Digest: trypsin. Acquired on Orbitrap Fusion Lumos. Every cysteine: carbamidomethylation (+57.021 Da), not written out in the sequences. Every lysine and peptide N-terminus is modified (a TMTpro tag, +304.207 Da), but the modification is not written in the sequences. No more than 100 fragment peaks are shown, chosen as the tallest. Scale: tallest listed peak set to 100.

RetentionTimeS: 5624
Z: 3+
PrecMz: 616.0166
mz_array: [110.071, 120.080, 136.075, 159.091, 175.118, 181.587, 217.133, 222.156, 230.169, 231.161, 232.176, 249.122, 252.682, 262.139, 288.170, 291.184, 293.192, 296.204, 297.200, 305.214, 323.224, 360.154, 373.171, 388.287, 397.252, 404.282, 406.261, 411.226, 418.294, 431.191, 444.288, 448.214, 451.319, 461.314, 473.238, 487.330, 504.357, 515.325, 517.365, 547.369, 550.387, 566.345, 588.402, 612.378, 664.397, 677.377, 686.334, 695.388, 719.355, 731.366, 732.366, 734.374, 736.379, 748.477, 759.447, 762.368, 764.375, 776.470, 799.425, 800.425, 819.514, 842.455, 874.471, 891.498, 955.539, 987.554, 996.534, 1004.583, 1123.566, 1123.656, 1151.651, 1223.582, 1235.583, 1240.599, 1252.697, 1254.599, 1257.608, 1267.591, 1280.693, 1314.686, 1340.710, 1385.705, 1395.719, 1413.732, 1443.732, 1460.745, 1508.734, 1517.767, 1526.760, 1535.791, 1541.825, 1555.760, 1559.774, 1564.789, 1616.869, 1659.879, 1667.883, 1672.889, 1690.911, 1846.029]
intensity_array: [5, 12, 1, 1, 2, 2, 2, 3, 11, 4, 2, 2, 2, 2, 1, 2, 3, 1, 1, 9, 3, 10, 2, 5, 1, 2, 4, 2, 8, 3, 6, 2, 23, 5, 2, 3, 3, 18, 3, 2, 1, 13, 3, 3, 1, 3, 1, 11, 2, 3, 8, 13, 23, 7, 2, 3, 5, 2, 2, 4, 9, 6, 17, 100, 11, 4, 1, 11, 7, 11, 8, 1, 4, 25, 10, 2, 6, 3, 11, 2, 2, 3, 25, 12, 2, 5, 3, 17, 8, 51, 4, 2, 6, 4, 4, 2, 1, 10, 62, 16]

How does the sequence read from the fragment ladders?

Precursor neutral mass is 1845.028 Da (m/z 616.0166, charge state 3+).

y series, reading in from the C-terminus, initial value water plus a proton (19.018):
y1 451.319: +432.301 = K(+304.21)
y2 566.345: +115.026 = a gap consistent with D
y3 695.388: +129.043 = E
y4 842.455: +147.067 = F
y5 955.539: +113.084 = L/I
y? 1314.686: +359.147 = a stretch that the mass alone does not identify
Remaining mass between the last y ion and MH+: 531.35 = perhaps A + R, or L/I + N, or Q + V, after taking off the terminal +304.21 (order unknown)

b series read N-terminus first; origin at a proton (1.007):
b1 461.314: +460.307 = R with the terminal +304.21
b? 776.470: +315.156 = a stretch that the mass alone does not identify
b? 891.498: +115.028 = D
b? 1004.583: +113.085 = L/I
b? 1151.651: +147.068 = F
b? 1280.693: +129.042 = E
b? 1395.719: +115.026 = a gap consistent with D
Beyond the last b ion, up to the whole peptide (MH+, less water): 432.31 = K(+304.21)

Joining the ladders at b 461.314 and y 1314.686: 71.04 = A
Joining the ladders at b 776.470 and y 1314.686: 244.11 = perhaps F + P, or L/I + M (order unknown)

Putting the steps together: RA[gap 244.11]DLFE[gap 115.026]K. This is not a full sequence. I and L are not distinguished.

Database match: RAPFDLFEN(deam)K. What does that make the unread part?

The gap of 244.11 is PF, calculated 244.121.
The gap of 115.026 is N(deam), calculated 115.027.
Calculated mass 1845.028 Da; observed 1845.028 Da.

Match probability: 0.99
Fragment annotation: 120.080 is imm. F; 231.161 is b1²⁺; 305.214 is whole tag; 360.154 is PFD internal; 431.191 is APFD internal; 451.319 is y1; 461.314 is b1; 473.238 is PFDL internal; 504.357 is a2; 515.325 is b2-NH3; 566.345 is y2; 612.378 is b3-NH3; 677.377 is y3-H2O; 695.388 is y3; 748.477 is a4; 759.447 is b4-NH3; 776.470 is b4; 842.455 is y4; 874.471 is b5-NH3; 891.498 is b5; 955.539 is y5; 987.554 is b6-NH3; 1004.583 is b6; 1123.656 is a7; 1151.651 is b7; 1252.697 is a8; 1280.693 is b8; 1314.686 is y8; 1395.719 is b9; 1846.029 is parent